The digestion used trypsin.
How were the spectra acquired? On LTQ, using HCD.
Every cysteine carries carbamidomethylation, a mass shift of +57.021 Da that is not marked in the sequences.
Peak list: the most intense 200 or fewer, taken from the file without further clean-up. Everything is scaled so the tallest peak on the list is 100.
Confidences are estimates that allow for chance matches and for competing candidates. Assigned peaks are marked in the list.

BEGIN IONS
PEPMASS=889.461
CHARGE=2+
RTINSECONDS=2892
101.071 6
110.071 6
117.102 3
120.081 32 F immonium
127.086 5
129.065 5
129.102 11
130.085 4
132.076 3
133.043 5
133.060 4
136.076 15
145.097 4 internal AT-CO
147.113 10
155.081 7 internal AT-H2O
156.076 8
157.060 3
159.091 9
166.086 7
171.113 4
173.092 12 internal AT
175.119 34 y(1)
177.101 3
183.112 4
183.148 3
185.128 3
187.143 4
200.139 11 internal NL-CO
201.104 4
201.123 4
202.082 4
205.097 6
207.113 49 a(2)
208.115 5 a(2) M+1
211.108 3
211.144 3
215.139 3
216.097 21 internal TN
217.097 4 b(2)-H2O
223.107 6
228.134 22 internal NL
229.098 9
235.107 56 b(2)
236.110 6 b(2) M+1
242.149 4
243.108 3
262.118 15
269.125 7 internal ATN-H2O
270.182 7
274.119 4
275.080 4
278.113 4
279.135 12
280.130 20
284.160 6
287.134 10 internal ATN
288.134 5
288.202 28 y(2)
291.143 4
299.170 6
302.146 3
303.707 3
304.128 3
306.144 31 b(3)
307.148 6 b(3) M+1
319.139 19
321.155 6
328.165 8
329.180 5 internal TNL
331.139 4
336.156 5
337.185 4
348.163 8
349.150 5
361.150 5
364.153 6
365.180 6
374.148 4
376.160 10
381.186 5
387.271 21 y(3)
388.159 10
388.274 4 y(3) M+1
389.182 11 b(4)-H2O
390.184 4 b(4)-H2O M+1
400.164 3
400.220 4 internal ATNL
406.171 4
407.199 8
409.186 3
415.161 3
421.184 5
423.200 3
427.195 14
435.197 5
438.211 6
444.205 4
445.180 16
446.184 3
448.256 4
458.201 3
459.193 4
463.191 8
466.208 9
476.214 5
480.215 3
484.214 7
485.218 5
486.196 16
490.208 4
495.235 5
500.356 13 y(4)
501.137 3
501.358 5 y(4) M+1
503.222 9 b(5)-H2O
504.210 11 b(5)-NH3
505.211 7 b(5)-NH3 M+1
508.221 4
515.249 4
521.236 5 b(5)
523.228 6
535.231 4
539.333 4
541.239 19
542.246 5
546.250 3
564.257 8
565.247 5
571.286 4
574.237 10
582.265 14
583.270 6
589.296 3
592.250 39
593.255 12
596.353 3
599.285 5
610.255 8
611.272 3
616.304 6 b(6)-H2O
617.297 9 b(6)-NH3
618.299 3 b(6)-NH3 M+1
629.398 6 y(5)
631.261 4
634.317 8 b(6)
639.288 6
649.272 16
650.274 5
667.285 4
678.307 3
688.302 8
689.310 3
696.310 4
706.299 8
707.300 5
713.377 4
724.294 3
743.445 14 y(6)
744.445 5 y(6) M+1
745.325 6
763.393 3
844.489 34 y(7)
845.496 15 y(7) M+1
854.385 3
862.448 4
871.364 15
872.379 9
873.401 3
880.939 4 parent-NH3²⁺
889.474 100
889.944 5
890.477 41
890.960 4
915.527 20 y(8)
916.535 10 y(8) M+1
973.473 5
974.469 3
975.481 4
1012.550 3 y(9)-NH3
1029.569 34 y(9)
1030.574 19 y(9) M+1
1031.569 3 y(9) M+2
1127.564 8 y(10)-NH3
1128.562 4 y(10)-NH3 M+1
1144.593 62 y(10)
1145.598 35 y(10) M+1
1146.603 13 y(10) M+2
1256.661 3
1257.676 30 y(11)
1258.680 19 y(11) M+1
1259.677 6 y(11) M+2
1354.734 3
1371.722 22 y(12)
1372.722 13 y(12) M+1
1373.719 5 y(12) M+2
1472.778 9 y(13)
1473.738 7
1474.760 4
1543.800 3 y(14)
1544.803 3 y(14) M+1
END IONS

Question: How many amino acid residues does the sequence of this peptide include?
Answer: 16 residues.

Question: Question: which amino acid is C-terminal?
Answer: That is arginine (R).

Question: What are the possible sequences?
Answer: {"SFATNLDNATNELVIR": 0.99}